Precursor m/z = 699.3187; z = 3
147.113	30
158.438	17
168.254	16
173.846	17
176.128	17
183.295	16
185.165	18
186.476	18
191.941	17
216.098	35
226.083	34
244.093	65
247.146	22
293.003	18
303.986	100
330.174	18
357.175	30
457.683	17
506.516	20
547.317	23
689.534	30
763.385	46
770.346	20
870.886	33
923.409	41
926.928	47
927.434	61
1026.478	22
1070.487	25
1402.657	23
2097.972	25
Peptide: NELAEHGFQFC(+57.02)TDSLEAK
Confidence: 99%
PTMs: carbamidomethylation on C11
Formula: C90H134N24O32S
Calculated monoisotopic mass: 2094.9317 Da
Precursor error: +1.2 ppm
Share of listed intensity explained: 55%
Backbone bonds with an ion: 9 of 17
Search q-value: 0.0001
Source protein: Tetratricopeptide repeat protein 19, mitochondrial (ttc19, A4QP73)
Protein positions: 213-230
Taxon: Danio rerio
Peak labels: y1 (147.113), a2 (216.098), b2-H2O (226.083), b2 (244.093), b3 (357.175), y5 (547.317), y7 (763.385), y13 2+ (770.346), y8 (923.409), y16 2+ (926.928), y16 2+ isotope (927.434), b9 (1026.478), y9 (1070.487), y12 (1402.657)

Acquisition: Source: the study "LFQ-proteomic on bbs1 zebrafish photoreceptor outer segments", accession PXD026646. Organism: Danio rerio. Sample details: material: photoreceptor outer segments (retina); genotype: bbs1 knockout; time: adult, 5 months; extract: sucrose gradient enriched outer segments. The enzyme used for digestion was trypsin. The instrument in this experiment was Q Exactive HF; ions were fragmented by HCD.